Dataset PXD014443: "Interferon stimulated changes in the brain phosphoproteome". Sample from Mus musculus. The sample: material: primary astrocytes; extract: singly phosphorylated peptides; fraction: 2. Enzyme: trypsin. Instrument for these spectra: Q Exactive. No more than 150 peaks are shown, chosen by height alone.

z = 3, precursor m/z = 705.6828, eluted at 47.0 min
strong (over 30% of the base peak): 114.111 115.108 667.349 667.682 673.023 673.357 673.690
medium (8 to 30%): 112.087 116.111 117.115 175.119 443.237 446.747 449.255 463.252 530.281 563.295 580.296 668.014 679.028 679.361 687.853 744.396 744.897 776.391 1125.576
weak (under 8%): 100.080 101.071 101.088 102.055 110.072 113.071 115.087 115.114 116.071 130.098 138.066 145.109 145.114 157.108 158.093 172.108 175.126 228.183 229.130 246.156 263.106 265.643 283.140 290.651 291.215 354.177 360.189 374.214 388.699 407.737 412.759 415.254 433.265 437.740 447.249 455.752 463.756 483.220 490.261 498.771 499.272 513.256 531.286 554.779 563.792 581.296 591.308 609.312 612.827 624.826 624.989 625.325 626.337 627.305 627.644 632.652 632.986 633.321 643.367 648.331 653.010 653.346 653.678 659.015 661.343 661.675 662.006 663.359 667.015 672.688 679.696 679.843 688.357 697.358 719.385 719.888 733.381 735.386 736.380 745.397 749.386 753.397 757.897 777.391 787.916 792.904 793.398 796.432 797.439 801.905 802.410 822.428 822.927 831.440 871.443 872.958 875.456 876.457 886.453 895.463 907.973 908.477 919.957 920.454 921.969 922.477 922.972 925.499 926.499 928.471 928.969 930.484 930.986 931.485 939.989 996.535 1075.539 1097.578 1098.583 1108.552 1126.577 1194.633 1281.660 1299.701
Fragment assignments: 175.119: y1 +R, 246.156: y2 +A, 374.214: y3 +Q, 415.254: b2 +[+144.1021]-NR, 530.281: b3 +D, 265.643: b3^2, 643.367: b4 +L, 797.439: b6 +PG, 925.499: b7 +Q, 463.252: b7^2, 996.535: b8 +A, 498.771: b8^2, 1125.576: b9 +E, 563.295: b9^2, 612.827: b10^2 +V, 1281.660: b11 +G, 719.385: b12^2 +R, 787.916: b13^2 +H, 157.108: y1-H2O, 158.093: y1-NH3, 229.130: y2-NH3, 443.237: y4-H3PO4, 580.296: y5-H3PO4, 290.651: y5-H3PO4^2, 446.747: y8-H3PO4^2, 687.853: y13-H3PO4^2, 744.396: y14-H3PO4^2, 801.905: y15-H3PO4^2, 513.256: b3-NH3, 626.337: b4-NH3, 908.477: b7-NH3, 490.261: b8-NH3^2, 1108.552: b9-NH3, 554.779: b9-NH3^2, 822.428: b14-H3PO4^2, 886.453: b15-H3PO4^2, 921.969: b16-H3PO4^2, 1097.578: a9, 673.023: parent-H3PO4^3, 283.140: PGQ internal, 354.177: PGQA internal, 483.220: PGQAE internal, 101.071: immonium Q, 102.055: immonium E, 110.072: immonium H, 112.087: immonium R-NH3, 145.109: intact tag, 114.111: tag reporter, 115.108: tag reporter, 115.114: tag reporter, 116.111: tag reporter, 117.115: tag reporter, 447.249: y8-H3PO4^2+i, 463.756: b7^2+i, 499.272: b8^2+i, 531.286: b3+i, 563.792: b9^2+i, 581.296: y5-H3PO4+i, 673.357: parent-H3PO4^3+i, 673.690: parent-H3PO4^3+2i, 688.357: y13-H3PO4^2+i, 719.888: b12^2+i, 744.897: y14-H3PO4^2+i, 745.397: y14-H3PO4^2+2i, 802.410: y15-H3PO4^2+i, 822.927: b14-H3PO4^2+i, 922.477: b16-H3PO4^2+i, 922.972: b16-H3PO4^2+2i, 926.499: b7+i, 1098.583: a9+i, 1126.577: b9+i
Sequence: [+144.1021]-NRDLPGQAEVGRHS[+79.9663]QAR (0.99)
Calculated monoisotopic mass: 2114.0252 Da | Intensity explained: 69% | Cleavages seen: 14 of 16 | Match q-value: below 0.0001 | Protein: 182 kDa tankyrase-1-binding protein (Tnks1bp1, P58871) | Taxon: Mus musculus | Neutral mass: 2114.027 Da